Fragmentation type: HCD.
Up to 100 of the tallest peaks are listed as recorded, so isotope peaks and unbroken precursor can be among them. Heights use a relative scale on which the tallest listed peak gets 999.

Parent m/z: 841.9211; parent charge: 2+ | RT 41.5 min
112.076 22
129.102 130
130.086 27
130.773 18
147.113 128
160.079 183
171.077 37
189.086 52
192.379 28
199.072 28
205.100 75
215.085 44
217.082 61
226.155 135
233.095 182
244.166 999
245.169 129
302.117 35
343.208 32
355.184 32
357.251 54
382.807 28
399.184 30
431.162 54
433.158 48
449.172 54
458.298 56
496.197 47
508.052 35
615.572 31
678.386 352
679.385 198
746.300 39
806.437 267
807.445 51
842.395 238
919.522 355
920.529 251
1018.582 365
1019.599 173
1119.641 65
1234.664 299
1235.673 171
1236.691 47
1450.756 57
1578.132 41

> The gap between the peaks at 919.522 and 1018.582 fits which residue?
Between the peaks lies a gap of 99.060, matching valine (V), for which the residue mass is 99.068.

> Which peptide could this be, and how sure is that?
MTSEN(+0.98)TVLQGYTIPK
Confidence in the match: 0.99

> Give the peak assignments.
y1 (147.11); y2 (244.17); y3 (357.25); y4 (458.30); y6 (678.39); y7 (806.44); y8 (919.52); y9 (1018.58); y10 (1119.64); y11 (1234.66); y13 (1450.76); b2 (233.10); b4 (449.17); y1-H2O (129.10); y1-NH3 (130.09); y2-H2O (226.16); b2-H2O (215.09); b3-H2O (302.12); b4-H2O (431.16); b7-H2O (746.30); a2 (205.10); TS-H2O internal (171.08); TS internal (189.09); SE-H2O internal (199.07); SE internal (217.08); TSEN(+0.98) internal (433.16); y2 isotope (245.17); y6 isotope (679.39); y7 isotope (807.45); y8 isotope (920.53); y11 isotope (1235.67)

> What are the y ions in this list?
y1, y2, y3, y4, y6, y7, y8, y9, y10, y11 and y13.

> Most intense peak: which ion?
m/z 244.166 is identified as y2, representing the last 2 residues (PK), charge 1+.